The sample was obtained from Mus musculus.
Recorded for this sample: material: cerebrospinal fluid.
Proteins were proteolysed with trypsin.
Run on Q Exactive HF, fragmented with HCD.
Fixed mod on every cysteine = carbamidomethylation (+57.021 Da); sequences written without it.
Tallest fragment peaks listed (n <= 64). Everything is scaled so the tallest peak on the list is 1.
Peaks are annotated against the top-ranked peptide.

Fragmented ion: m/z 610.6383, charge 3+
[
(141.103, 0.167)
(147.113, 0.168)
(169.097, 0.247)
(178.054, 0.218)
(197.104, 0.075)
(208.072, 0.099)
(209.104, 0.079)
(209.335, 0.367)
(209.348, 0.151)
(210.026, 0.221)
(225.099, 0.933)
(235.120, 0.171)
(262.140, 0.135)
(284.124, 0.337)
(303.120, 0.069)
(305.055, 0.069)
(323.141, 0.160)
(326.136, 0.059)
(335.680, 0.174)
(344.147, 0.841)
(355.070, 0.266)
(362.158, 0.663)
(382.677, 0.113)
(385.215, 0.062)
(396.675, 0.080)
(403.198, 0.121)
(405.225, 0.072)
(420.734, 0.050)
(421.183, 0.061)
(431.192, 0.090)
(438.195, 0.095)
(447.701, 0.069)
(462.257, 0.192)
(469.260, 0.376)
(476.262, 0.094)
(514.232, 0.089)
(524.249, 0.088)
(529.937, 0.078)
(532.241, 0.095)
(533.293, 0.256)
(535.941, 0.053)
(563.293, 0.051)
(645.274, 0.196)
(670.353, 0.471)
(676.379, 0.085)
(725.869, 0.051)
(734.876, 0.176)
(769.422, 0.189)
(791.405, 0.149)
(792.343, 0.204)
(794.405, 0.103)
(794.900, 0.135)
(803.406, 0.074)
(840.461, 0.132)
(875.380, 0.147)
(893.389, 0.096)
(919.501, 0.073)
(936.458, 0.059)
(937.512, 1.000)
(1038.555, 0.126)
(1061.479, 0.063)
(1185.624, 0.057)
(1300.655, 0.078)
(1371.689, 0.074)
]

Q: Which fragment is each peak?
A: 937.51 [y9] | 225.10 [b2] | 344.15 [b3-H2O] | 362.16 [b3] | 670.35 [y6] | 469.26 [y9++] | 284.12 [PAD internal] | 533.29 [y5] | 169.10 [PA internal] | 792.34 [b7] | 645.27 [b6] | 462.26 [y4] | 769.42 [y7] | 734.88 [y14++] | 335.68 [y6++] | 235.12 [HP internal] | 147.11 [y1] | 141.10 [PA-CO internal] | 323.14 [b6++] | 875.38 [b8-H2O] | 262.14 [y2] | 794.90 [y15-H2O++ 13C] | 840.46 [y8] | 1038.56 [y10] | 794.41 [y15-H2O++] | 893.39 [b8] | 438.20 [b8-H2O++] | 532.24 [PADFT internal] | 476.26 [PAVHA internal] | 431.19 [PADF internal] | 396.68 [b7++] | 209.10 [HA internal] | 1300.66 [y12] | 197.10 [a2] | 1371.69 [y13] | 803.41 [y15++] | 919.50 [y9-H2O] | 405.23 [PAVH internal] | 1061.48 [b10] | 385.22 [y7++] | 421.18 [HPAD internal] | 1185.62 [y11] | 535.94 [y15+++] | 563.29 [PAVHAS internal] | 725.87 [y14-H2O++] | 420.73 [y8++]

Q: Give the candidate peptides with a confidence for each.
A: SHHPADFTPAVHASLDK 0.99